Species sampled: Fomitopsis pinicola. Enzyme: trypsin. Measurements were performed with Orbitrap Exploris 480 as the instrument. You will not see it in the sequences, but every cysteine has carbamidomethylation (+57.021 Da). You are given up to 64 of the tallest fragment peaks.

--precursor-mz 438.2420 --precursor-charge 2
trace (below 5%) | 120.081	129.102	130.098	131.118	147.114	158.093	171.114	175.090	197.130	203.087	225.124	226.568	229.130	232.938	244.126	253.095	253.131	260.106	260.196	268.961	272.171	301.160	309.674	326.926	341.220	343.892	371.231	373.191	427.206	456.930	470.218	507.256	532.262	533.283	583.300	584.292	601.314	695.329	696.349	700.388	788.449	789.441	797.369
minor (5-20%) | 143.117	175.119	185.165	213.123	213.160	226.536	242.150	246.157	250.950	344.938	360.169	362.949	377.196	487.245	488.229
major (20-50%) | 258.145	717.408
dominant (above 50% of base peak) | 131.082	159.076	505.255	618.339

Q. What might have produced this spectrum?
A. SAVLQMAR
P(correct): 0.99

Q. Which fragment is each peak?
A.
y_1 +R: 175.12
y_2 +A: 246.16
y_3 +M: 377.20
y_4 +Q: 505.26
y_4(2+): 253.13
y_5 +L: 618.34
y_5(2+): 309.67
y_6 +V: 717.41
y_7 +A: 788.45
b_2 +SA: 159.08
b_3 +V: 258.15
b_4 +L: 371.23
y_1-17: 158.09
y_2-17: 229.13
y_3-17: 360.17
y_4-18: 487.25
y_4-17: 488.23
y_5-17: 601.31
y_5-17(2+): 301.16
y_6-17: 700.39
a_2: 131.08
int AV-28: 143.12
int AV: 171.11
int MA-28: 175.09
int VL-28: 185.17
int MA: 203.09
int VL: 213.16
int LQ: 242.15
int QM: 260.11
int VLQ: 341.22
int LQM: 373.19

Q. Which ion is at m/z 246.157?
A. That's y_2 at m/z 246.157, in other words the last 2 residues (AR), charge 1+.

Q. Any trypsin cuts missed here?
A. No missed sites.

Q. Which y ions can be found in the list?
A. y1, y2, y3, y4, y5, y6 and y7.